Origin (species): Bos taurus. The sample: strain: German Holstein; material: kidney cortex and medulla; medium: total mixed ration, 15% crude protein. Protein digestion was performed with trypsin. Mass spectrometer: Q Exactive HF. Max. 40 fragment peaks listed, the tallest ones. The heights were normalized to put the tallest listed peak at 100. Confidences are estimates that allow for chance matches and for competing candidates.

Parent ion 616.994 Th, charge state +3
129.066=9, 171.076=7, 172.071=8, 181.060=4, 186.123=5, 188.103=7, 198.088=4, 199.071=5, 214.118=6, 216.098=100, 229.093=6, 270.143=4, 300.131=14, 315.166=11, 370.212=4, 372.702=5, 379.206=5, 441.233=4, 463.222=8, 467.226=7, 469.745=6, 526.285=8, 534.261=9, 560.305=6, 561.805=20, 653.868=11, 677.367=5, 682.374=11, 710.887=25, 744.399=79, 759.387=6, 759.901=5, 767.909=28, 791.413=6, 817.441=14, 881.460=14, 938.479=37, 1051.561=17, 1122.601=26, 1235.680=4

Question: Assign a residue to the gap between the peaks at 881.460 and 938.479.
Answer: A difference of 57.019 is observed; it matches glycine (G), residue mass 57.021.

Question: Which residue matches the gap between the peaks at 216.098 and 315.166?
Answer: The spacing of 99.068 matches valine (V), whose residue mass is 99.068.

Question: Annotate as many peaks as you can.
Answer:
m/z 463.22: y5
m/z 534.26: y6
m/z 744.40: y8
m/z 372.70: y8^2+
m/z 881.46: y9
m/z 441.23: y9^2+
m/z 938.48: y10
m/z 469.75: y10^2+
m/z 1051.56: y11
m/z 526.29: y11^2+
m/z 1122.60: y12
m/z 561.81: y12^2+
m/z 1235.68: y13
m/z 653.87: y14^2+
m/z 682.37: y15^2+
m/z 710.89: y16^2+
m/z 767.91: y17^2+
m/z 817.44: y18^2+
m/z 216.10: b2
m/z 315.17: b3
m/z 759.39: y17-NH3^2+
m/z 198.09: b2-H2O
m/z 199.07: b2-NH3
m/z 188.10: a2
m/z 129.07: internal GA
m/z 172.07: internal NG
m/z 186.12: internal NV-CO
m/z 214.12: internal NV
m/z 229.09: internal NGG
m/z 300.13: internal NGGA
m/z 379.21: internal ALGH

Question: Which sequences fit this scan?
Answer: {"TNVNGGAIALGHPLAGSGSR": "99%"}

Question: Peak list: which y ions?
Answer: y5, y6, y8, y9, y10, y11, y12, y13, y14, y15, y16, y17 and y18.

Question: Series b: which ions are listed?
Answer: b2 and b3.

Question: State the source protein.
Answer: 3-ketoacyl-CoA thiolase, mitochondrial (ACAA2, Q3T0R7), residues 341 to 360.